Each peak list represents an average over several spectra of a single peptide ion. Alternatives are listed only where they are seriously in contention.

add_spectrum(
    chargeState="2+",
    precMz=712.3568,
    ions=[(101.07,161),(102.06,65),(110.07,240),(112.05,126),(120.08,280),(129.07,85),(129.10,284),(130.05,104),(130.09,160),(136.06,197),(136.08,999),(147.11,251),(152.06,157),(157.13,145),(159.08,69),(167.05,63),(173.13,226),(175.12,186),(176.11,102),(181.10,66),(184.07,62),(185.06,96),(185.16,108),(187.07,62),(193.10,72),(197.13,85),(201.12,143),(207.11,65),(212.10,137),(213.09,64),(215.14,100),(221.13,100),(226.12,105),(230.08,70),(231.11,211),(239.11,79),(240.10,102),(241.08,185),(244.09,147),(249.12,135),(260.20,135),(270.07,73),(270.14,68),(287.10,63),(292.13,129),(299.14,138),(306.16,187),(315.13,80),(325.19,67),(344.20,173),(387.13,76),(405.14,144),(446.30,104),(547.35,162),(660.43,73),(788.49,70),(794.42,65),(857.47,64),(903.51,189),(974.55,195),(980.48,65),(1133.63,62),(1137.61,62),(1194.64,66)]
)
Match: NN[Deamidated]GYADQITSVLK
Reliability: 85%
Close rivals: N[Deamidated]NGYADQITSVLK, 15%
These differ only in where the modification sits.
PTMs: deamidation on N2
Calculated mass: 1422.6991 Da
Protein match: Bifunctional aldehyde-alcohol dehydrogenase AdhE (adhE, P0A9Q7)
Protein positions: 492-504
Taxon: Escherichia coli
Fragment ions for the leading candidate:
  101.07 imm. Q
  129.10 y1-H2O
  130.09 y1-NH3
  136.08 imm. Y
  147.11 y1
  230.08 b2
  260.20 y2
  270.07 b3-NH3
  287.10 b3
  292.13 int(GYA)
  315.13 int(ADQ)
  446.30 y4
  547.35 y5
  660.43 y6
  788.49 y7
  903.51 y8
  974.55 y9
  1137.61 y10
  1194.64 y11

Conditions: Derived from Escherichia coli. Method used for fragmentation: HCD.